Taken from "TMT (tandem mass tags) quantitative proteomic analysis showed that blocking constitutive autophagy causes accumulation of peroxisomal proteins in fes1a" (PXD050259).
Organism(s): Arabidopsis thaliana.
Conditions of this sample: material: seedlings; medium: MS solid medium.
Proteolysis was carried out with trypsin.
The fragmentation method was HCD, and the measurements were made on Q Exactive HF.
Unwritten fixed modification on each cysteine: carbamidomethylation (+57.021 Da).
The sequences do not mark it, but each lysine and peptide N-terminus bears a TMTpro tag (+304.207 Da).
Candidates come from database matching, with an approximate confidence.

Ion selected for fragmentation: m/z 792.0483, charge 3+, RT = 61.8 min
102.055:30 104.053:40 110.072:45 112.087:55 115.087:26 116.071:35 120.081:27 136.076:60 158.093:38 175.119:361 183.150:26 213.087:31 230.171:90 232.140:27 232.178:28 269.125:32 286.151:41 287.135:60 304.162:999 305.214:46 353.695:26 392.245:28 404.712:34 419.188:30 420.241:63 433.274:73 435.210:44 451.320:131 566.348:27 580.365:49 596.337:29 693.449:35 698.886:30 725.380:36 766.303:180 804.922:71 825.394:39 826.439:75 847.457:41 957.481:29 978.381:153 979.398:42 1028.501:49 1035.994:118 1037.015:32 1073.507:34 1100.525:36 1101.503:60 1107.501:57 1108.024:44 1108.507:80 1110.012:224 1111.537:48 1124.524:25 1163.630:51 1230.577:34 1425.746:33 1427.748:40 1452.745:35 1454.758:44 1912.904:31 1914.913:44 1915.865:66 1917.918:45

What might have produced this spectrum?
QYETMAVLRPDMSEDER, confident

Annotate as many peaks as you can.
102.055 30 immonium E
104.053 40 immonium M
110.072 45 ?
112.087 55 immonium R-NH3
115.087 26 ?
116.071 35 ?
120.081 27 ?
136.076 60 immonium Y
158.093 38 y1-NH3
175.119 361 y1
183.150 26 ?
213.087 31 PD internal
230.171 90 ?
232.140 27 ?
232.178 28 ?
269.125 32 ?
286.151 41 y2-H2O
287.135 60 y2-NH3
304.162 999 y2
305.214 46 intact tag
353.695 26 ?
392.245 28 ?
404.712 34 ?
419.188 30 y3
420.241 63 ?
433.274 73 b1
435.210 44 ?
451.320 131 ?
566.348 27 ?
580.365 49 ?
596.337 29 b2
693.449 35 ?
698.886 30 b9++
725.380 36 b3
766.303 180 y6
804.922 71 b11++
825.394 39 y14++
826.439 75 b4
847.457 41 ?
957.481 29 b5
978.381 153 y8
979.398 42 ?
1028.501 49 b6
1035.994 118 b15++
1037.015 32 ?
1073.507 34 ?
1100.525 36 b16++
1101.503 60 ?
1107.501 57 ?
1108.024 44 ?
1108.507 80 ?
1110.012 224 ?
1111.537 48 ?
1124.524 25 ?
1163.630 51 ?
1230.577 34 ?
1425.746 33 ?
1427.748 40 ?
1452.745 35 ?
1454.758 44 ?
1912.904 31 ?
1914.913 44 ?
1915.865 66 ?
1917.918 45 ?

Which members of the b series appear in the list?
b1, b2, b3, b4, b5, b6, b9, b11, b15 and b16.

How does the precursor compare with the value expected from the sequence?
Error -1.5 ppm vs. calculated m/z 792.0495.